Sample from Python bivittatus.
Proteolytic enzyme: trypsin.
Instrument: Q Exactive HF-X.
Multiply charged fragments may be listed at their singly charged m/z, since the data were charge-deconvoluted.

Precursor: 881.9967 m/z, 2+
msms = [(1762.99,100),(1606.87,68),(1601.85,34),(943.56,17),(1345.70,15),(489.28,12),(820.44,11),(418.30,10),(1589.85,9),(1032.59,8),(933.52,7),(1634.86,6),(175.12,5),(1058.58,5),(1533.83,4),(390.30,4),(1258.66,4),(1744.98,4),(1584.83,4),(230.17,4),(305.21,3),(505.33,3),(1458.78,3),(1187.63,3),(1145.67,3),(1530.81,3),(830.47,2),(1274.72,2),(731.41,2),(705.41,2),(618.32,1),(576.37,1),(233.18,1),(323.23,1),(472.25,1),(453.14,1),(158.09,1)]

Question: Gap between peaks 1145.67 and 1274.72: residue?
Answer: The separation is 129.05, consistent with glutamate (E) at residue mass 129.04.

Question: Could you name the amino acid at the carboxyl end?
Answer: Residue: arginine (R).

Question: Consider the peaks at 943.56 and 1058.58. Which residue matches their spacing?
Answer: Observed difference: 115.02. Matching residue: aspartate (D). Residue mass: 115.03.

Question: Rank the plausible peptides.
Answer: (tmtpro)-LSAEDIVLEGSGLR (99%)

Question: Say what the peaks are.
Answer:
- y1-NH3, 158.09
- y1, 175.12
- cleaved tag, 305.21
- a1, 390.30
- b1, 418.30
- y5-NH3, 472.25
- y5, 489.28
- b2, 505.33
- b3, 576.37
- y6, 618.32
- b4, 705.41
- y7, 731.41
- b5, 820.44
- y8, 830.47
- b6, 933.52
- y9, 943.56
- b7, 1032.59
- y10, 1058.58
- b8, 1145.67
- y11, 1187.63
- y12, 1258.66
- b9, 1274.72
- y13, 1345.70
- precursor, 1762.99

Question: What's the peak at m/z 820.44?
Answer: m/z 820.44 = b5; the first 5 residues (LSAED), charge 1+.

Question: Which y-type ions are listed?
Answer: y1, y5, y6, y7, y8, y9, y10, y11, y12 and y13.